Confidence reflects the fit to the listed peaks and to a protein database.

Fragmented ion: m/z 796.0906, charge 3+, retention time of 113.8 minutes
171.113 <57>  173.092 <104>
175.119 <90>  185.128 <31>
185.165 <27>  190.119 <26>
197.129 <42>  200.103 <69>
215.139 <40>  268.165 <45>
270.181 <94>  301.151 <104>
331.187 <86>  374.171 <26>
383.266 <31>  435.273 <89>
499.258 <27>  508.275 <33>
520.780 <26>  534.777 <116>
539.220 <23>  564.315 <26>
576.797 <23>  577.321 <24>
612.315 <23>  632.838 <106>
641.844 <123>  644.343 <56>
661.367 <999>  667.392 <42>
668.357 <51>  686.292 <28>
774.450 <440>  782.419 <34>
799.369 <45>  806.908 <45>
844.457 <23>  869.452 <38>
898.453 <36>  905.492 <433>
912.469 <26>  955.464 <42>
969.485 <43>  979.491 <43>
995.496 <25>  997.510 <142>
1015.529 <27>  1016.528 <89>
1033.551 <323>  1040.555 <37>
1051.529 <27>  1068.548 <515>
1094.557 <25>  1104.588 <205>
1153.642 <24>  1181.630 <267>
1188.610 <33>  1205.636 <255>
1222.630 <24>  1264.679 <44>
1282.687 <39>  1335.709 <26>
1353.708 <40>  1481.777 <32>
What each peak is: no ion series assigned
Call: unknown

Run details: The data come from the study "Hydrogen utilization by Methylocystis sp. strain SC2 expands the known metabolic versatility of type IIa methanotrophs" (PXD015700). The sample was taken from Methylocystis hydrogenophila. Experimental condition: strain: SC2; material: cells. For digestion, trypsin was used. The experiment used Q Exactive as its mass spectrometer.